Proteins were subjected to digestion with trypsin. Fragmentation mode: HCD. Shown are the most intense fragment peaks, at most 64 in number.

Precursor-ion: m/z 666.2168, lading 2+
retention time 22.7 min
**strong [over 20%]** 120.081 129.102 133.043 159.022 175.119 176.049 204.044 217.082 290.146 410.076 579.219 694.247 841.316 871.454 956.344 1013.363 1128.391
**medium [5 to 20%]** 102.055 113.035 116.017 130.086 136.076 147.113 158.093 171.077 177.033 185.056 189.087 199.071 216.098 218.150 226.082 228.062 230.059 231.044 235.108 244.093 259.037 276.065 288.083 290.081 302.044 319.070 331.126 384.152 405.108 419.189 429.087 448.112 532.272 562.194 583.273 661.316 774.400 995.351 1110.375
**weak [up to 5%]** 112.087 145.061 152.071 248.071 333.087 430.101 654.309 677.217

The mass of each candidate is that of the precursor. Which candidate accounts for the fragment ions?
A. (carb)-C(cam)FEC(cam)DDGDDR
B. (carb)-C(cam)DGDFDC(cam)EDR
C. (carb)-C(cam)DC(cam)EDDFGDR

Candidate B. b and y ions with a match: 4 for A, 11 for B and 6 for C.

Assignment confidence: 0.99
Labelled peaks: imm E 102.055 | imm R-NH3 112.087 | imm F 120.081 | imm C(cam) 133.043 | y1-NH3 158.093 | y1 175.119 | a1 176.049 | b1 204.044 | int(DC(cam)-CO) 248.071 | int(DC(cam)) 276.065 | int(DGD) 288.083 | int(C(cam)E) 290.081 | y2 290.146 | b2 319.070 | int(DC(cam)E) 405.108 | y3 419.189 | y4-NH3 562.194 | y4 579.219 | y5-NH3 677.217 | y5 694.247 | y6 841.316 | y7 956.344 | y8-H2O 995.351 | y8 1013.363 | y9-H2O 1110.375 | y9 1128.391